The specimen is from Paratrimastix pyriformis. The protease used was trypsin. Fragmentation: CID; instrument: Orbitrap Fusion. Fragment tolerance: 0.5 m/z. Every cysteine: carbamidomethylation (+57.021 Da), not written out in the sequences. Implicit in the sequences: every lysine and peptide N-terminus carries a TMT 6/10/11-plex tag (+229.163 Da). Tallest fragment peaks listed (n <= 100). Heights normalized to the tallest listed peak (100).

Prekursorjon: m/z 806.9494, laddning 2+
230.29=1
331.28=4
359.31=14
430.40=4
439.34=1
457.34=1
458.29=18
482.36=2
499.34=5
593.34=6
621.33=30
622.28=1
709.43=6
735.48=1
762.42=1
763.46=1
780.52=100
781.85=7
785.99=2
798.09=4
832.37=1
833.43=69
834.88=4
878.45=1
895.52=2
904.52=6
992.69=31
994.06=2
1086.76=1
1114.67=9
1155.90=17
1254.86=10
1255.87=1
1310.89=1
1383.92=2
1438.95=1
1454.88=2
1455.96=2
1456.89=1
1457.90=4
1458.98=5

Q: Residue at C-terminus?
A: Arginine, symbol R.

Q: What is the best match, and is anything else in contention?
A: EVYPDAPIPVAGR (confident, 99%)

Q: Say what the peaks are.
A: 331.28 a1; 359.31 b1; 430.40 a2; 458.29 b2; 499.34 y5; 593.34 a3; 621.33 b3; 622.28 b3 13C; 709.43 y7; 780.52 y8; 798.09 p-H2O^2; 833.43 b5; 895.52 y9; 904.52 b6; 992.69 y10; 1114.67 b8; 1155.90 y11; 1254.86 y12; 1255.87 y12 13C

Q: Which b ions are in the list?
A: b1, b2, b3, b5, b6 and b8.

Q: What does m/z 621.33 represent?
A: The peak at m/z 621.33 is the ion b3, which here means the first 3 residues (EVY), charge 1+.